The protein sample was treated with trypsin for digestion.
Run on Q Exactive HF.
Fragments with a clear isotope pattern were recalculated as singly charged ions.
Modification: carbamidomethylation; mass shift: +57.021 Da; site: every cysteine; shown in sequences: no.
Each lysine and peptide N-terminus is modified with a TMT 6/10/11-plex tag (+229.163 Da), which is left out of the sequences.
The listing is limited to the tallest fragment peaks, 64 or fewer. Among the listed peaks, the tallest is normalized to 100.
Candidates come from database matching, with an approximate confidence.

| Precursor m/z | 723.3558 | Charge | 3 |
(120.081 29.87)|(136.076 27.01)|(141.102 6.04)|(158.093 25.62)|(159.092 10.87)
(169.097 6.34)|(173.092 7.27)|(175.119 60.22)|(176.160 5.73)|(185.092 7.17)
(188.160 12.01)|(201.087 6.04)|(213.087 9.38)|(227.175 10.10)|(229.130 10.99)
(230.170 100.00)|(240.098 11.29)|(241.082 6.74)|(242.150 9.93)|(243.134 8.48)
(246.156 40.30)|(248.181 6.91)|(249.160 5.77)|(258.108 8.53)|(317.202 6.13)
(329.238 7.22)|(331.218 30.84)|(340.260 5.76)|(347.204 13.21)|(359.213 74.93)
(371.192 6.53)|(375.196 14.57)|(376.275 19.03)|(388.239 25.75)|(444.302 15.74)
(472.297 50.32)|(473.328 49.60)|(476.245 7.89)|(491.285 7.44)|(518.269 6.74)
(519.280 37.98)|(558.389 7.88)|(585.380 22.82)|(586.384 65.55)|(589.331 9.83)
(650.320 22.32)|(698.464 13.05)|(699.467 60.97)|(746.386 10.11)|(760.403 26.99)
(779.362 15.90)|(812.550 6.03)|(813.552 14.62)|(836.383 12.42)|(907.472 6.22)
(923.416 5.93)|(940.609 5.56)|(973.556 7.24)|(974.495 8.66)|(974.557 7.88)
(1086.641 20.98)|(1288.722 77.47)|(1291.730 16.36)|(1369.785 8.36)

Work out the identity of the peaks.
y1+ +R 175.12, y3+ +AT 347.20, y4+ +E 476.25, y5+ +L 589.33, y8+ +EQQ 974.50, b1+ +S 317.20, b2+ +A 388.24, b3+ +M 519.28, b4+ +M 650.32, b5+ +E 779.36, b6+ +G 836.38, b7+ +S 923.42, y1-NH3+ 158.09, a3+ 491.29, internal-LEQ 371.19, cleaved tag 230.17

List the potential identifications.
SAMMEGSGTLEQQLEATR (confidence 0.98)